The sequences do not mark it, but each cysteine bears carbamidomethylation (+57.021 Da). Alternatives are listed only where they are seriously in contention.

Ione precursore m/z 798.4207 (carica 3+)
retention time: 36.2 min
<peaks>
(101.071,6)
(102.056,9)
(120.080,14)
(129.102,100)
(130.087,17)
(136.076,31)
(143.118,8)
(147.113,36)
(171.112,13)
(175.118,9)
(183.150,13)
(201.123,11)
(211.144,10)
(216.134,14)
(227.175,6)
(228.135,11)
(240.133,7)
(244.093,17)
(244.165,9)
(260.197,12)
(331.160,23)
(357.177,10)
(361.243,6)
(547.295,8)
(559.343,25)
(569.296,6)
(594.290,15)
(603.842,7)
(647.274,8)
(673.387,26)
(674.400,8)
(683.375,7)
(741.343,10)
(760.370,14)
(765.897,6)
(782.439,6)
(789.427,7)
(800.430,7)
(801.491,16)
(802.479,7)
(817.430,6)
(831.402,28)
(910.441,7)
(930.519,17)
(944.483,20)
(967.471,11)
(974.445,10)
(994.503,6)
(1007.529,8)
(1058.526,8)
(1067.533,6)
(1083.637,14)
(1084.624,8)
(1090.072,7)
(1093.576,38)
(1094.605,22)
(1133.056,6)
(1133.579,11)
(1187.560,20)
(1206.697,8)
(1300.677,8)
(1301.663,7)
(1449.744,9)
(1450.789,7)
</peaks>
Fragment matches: y1 (147.113) | y2 (260.197) | y3 (361.243) | y5 (559.343) | y6 (673.387) | y7 (801.491) | y8 (930.519) | y9 (1093.576) | y9(2+) (547.295) | y10 (1206.697) | y10(2+) (603.842) | y12 (1449.744) | y14(2+) (817.430) | y20(2+) (1133.056) | b2 (216.134) | b3 (331.160) | b6 (647.274) | b7 (760.370) | b8 (831.402) | b9 (944.483) | b10 (1058.526) | b11 (1187.560) | b11(2+) (594.290) | b12 (1300.677) | b19(2+) (1067.533) | y1-H2O (129.102) | y1-NH3 (130.087) | IN internal (228.135) | NE internal (244.093) | INE internal (357.177) | imm(Q) (101.071) | imm(E) (102.056) | imm(Y) (136.076)
Peptide: KSN[+0.9840]GQMLAINEIYEKNPTTIK
How sure: almost certain, 98%
Chemical formula: C104H173N27O35S
Error: +3.9 ppm
Intensity explained: 68%
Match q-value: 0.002
Observed mass: 2392.240 Da

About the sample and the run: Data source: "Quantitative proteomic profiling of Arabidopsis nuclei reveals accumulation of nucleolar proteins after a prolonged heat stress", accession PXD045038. The sample comes from Arabidopsis thaliana. Percoll-gradient nuclei isolation from seedlings; nuclear proteins stacked in SDS-PAGE gel, in-gel trypsin digestion; nanoAcquity nanoLC coupled to Q Exactive Plus, data-dependent acquisition, label-free XIC quantification (Proline). Experimental condition: strain: Col-0; material: seedling nuclei; time: 15-day-old seedlings; medium: MS medium with 1% sucrose; extract: nuclear protein extract. Enzymatic digestion was performed using trypsin. Mass spectrometer used: Q Exactive Plus.